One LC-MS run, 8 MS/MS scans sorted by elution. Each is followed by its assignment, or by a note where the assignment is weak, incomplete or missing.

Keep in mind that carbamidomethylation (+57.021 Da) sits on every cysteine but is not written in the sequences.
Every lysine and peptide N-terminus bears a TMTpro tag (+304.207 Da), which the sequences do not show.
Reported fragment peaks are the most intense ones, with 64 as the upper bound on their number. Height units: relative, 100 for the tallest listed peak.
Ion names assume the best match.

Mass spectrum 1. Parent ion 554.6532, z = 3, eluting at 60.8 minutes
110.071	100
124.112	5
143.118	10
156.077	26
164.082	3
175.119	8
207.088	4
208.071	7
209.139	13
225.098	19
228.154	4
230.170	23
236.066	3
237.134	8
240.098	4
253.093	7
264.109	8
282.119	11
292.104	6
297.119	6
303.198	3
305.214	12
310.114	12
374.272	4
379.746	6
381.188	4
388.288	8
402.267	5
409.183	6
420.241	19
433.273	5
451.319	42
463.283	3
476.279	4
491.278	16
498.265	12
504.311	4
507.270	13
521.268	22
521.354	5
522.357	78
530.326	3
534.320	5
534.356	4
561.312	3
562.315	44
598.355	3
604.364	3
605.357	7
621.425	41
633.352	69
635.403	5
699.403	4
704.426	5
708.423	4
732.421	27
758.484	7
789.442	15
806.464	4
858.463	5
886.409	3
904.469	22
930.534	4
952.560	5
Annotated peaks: y1 at 451.319; y2 at 522.357; y3 at 621.425; y4 at 758.484; y4(2+) at 379.746; y6 at 930.534; b1 at 420.241; b2 at 491.278; b3 at 562.315; b4 at 633.352; b5 at 732.421; b6 at 789.442; b7 at 904.469; b8(2+) at 521.268; a2 at 463.283; a3 at 534.320; a4 at 605.357; a5 at 704.426; internal-HV-28 at 209.139; internal-N(+0.98)H-28 at 225.098; internal-HV at 237.134; internal-N(+0.98)H at 253.093; internal-GN(+0.98)H at 310.114; internal-VGN(+0.98)H at 409.183; imm. H at 110.071; tag ion at 305.214
Proposed peptide: DAAAVGN(+0.98)HVAK - 99%
Molecular formula: C60[13C]14H122N16[15N]4O22 | Theoretical neutral mass: 1660.9394 Da | Precursor mass error: -1.0 ppm | Protein's organism: Homo sapiens

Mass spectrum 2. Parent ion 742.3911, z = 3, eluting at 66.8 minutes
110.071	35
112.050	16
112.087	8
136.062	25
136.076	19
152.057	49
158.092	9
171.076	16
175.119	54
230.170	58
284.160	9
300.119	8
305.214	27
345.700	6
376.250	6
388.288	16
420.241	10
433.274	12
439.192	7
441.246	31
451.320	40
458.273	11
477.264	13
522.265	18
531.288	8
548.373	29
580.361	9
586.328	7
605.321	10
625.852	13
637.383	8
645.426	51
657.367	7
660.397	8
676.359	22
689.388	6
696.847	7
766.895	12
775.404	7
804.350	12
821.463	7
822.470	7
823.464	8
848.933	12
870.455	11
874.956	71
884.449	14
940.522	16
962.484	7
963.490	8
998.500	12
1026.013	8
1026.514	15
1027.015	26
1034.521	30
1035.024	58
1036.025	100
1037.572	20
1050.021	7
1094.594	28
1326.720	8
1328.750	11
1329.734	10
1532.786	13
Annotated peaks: y1 at 175.119; y4 at 458.273; y6 at 586.328; y7 at 657.367; y10 at 940.522; y11 at 1037.572; y12 at 1094.594; y13(2+) at 625.852; y16(2+) at 775.404; y19(2+) at 874.956; b2 at 477.264; b4 at 605.321; b5 at 676.359; b16(2+) at 848.933; b17(2+) at 884.449; y1-17 at 158.092; y4-17 at 441.246; y16-17 at 1532.786; y16-17(2+) at 766.895; internal-P(+15.99)GL at 284.160; internal-P(+15.99)GE at 300.119; imm. R-17 at 112.087; tag ion at 305.214
Proposed peptide: GDAGAP(+15.99)GERGPP(+15.99)GLAGAP(+15.99)GLR - 70%

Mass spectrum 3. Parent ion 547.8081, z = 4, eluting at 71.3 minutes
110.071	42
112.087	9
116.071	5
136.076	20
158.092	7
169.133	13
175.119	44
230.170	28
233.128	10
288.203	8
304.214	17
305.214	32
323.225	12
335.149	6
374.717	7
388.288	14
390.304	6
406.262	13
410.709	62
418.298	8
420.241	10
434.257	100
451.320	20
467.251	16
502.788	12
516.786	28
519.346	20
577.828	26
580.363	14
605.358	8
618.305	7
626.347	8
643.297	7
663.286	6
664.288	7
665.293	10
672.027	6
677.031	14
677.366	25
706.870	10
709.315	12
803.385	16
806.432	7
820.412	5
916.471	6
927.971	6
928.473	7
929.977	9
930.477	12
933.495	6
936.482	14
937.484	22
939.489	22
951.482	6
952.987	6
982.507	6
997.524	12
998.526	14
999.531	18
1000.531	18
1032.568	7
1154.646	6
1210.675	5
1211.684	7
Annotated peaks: y1 at 175.119; y2(2+) at 304.214; y7 at 1154.646; y7(2+) at 577.828; b1 at 420.241; b4 at 820.412; b4(2+) at 410.709; b5 at 933.495; b5(2+) at 467.251; b6 at 1032.568; b6(2+) at 516.786; y1-17 at 158.092; b4-17 at 803.385; b5-17 at 916.471; imm. R-17 at 112.087; imm. Y at 136.076; tag ion at 305.214
Proposed peptide: DREDLVPYTGEKR with an M+2 precursor - 99%
Molecular formula: C83[13C]14H158N22[15N]4O30 | Theoretical neutral mass: 2185.1988 Da | Protein's organism: Homo sapiens

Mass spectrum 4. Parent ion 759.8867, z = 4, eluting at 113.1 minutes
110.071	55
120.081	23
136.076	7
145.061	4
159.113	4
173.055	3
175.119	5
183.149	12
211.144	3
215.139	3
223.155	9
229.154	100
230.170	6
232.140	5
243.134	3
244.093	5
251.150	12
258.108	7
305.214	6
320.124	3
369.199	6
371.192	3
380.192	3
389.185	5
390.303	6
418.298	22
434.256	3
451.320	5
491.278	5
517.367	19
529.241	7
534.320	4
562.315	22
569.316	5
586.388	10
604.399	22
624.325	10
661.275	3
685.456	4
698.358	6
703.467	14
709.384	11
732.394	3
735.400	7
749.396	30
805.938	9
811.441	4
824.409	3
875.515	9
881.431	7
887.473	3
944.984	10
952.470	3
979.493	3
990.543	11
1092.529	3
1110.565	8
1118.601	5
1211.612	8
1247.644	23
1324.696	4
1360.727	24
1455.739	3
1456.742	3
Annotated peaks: y1 at 175.119; y2 at 232.140; y3 at 369.199; y5 at 569.316; y6 at 698.358; y7 at 811.441; y10 at 1110.565; y11 at 1211.612; y12 at 1324.696; y13 at 1455.739; b1 at 434.256; b2 at 491.278; b3 at 562.315; b4 at 709.384; b5 at 824.409; b6 at 881.431; b7 at 952.470; b9-18 at 1092.529; a3 at 534.320; internal-DGA at 244.093; internal-FDG at 320.124; internal-QEL at 371.192; imm. H at 110.071; imm. F at 120.081; tag ion at 305.214; y13+i at 1456.742
Proposed peptide: EGAFDGAASVQELMLTGNQLETVHGR with an M+2 precursor - 98%
Molecular formula: C123[13C]7H209N35[15N]2O44S | Theoretical neutral mass: 3033.5150 Da | Protein's organism: Homo sapiens

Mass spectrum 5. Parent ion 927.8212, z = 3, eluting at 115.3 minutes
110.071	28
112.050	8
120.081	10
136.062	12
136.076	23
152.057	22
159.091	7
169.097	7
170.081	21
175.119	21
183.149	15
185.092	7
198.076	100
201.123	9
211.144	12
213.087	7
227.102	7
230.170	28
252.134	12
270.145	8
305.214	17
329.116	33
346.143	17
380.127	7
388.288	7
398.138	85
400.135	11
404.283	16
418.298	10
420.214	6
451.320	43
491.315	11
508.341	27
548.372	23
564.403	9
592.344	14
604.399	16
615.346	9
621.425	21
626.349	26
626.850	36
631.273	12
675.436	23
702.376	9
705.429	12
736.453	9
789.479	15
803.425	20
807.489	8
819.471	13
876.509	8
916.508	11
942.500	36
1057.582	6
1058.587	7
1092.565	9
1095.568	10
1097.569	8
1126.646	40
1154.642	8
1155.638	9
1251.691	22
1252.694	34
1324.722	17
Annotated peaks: y1 at 175.119; y5 at 615.346; y6 at 702.376; y7 at 803.425; y8 at 916.508; y10 at 1126.646; b1 at 404.283; b2 at 491.315; b3 at 604.399; b4 at 675.436; b5 at 789.479; b6 at 876.509; imm. Y at 136.076; tag ion at 305.214
Proposed peptide: VSLANSN(+0.98)GTVEYDPLLTSPETLR - 90%
Molecular formula: C115[13C]7H198N28[15N]2O43 | Theoretical neutral mass: 2780.4405 Da | Precursor mass error: +0.5 ppm | Protein's organism: Homo sapiens

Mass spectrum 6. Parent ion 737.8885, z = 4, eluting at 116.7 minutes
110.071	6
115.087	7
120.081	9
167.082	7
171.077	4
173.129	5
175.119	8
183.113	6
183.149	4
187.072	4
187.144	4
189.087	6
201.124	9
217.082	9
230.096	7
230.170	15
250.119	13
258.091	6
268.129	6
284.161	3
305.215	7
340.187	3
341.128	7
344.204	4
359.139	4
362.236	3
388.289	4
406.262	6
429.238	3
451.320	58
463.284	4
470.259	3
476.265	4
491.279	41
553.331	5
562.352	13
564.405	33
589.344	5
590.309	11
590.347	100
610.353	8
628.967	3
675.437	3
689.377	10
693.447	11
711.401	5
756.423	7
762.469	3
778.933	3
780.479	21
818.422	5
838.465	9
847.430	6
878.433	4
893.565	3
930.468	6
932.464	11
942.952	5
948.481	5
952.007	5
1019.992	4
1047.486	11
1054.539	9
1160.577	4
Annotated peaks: y1 at 451.320; y2 at 564.405; y3 at 693.447; y4 at 780.479; y5 at 893.565; b1 at 362.236; b2 at 491.279; b3 at 590.347; b5 at 847.430; b6 at 948.481; y3-18 at 675.437; y4-18 at 762.469; b6-18 at 930.468; a2 at 463.284; a3 at 562.352; internal-TS-18 at 171.077; internal-TV-28 at 173.129; internal-TV-18 at 183.113; internal-TS at 189.087; internal-TV at 201.124; internal-SE at 217.082; internal-PC-28 at 230.096; internal-PC at 258.091; internal-PCT-18 at 341.128; internal-PCT at 359.139; tag ion at 305.215
Proposed peptide: GEVPCTVTSASPLEEATLSELK + a sodium ion in place of a proton (+21.982 Da) (site open) - 40%

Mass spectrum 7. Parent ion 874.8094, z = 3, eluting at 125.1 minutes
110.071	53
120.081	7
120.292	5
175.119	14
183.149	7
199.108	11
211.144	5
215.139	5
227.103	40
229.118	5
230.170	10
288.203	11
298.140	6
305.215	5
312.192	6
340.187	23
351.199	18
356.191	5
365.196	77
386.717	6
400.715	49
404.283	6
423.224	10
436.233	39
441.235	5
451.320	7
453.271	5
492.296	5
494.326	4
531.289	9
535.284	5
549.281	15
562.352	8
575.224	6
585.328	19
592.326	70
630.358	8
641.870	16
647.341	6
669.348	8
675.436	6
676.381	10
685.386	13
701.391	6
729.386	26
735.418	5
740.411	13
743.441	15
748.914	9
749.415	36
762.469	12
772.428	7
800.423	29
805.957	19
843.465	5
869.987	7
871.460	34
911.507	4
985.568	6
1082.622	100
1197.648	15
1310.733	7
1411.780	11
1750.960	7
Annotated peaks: y1 at 175.119; y2 at 288.203; y5 at 531.289; y6 at 630.358; y7 at 743.441; y9 at 985.568; y10 at 1082.622; y11 at 1197.648; y12 at 1310.733; y13 at 1411.780; y16 at 1750.960; y17(2+) at 911.507; b3 at 592.326; b4 at 729.386; b4(2+) at 365.196; b5 at 800.423; b5(2+) at 400.715; b6 at 871.460; b6(2+) at 436.233; b8(2+) at 549.281; b4-18(2+) at 356.191; b10-18(2+) at 647.341; a4 at 701.391; a5 at 772.428; a6 at 843.465; internal-PL-28 at 183.149; internal-PE-28 at 199.108; internal-PL at 211.144; internal-IT at 215.139; internal-PE at 227.103; internal-LD at 229.118; internal-APE at 298.140; internal-PEI at 340.187; internal-PEIT at 441.235; internal-PLEI at 453.271; internal-PEITLD at 669.348; imm. H at 110.071; tag ion at 305.215
Proposed peptide: TADHAAPEITLDPLEIVGGEIR with an M+1 precursor - 99%
Molecular formula: C109[13C]7H190N28[15N]2O38 | Theoretical neutral mass: 2620.4033 Da | Protein's organism: Homo sapiens

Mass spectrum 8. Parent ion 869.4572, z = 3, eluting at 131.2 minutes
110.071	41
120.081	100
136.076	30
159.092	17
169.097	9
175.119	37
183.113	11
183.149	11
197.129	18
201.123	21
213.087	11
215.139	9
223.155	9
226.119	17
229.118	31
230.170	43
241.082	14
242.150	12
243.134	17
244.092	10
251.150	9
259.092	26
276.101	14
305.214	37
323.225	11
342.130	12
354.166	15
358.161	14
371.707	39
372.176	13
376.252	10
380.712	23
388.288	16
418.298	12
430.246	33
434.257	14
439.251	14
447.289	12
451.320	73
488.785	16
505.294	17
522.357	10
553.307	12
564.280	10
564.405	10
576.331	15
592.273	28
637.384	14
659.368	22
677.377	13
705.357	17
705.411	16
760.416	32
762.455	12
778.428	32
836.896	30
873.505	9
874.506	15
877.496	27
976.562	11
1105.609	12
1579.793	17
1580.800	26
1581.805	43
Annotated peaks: y1 at 451.320; b4 at 705.411; imm. F at 120.081; tag ion at 305.214
Proposed peptide: GETILENIEFLEDTDMK with an M+1 precursor - 35%

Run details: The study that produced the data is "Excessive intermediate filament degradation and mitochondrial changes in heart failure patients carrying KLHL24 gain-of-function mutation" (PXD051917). Sampled organism(s): Homo sapiens. Digested with trypsin. Instrument: Orbitrap Exploris 480 (fragmentation by HCD).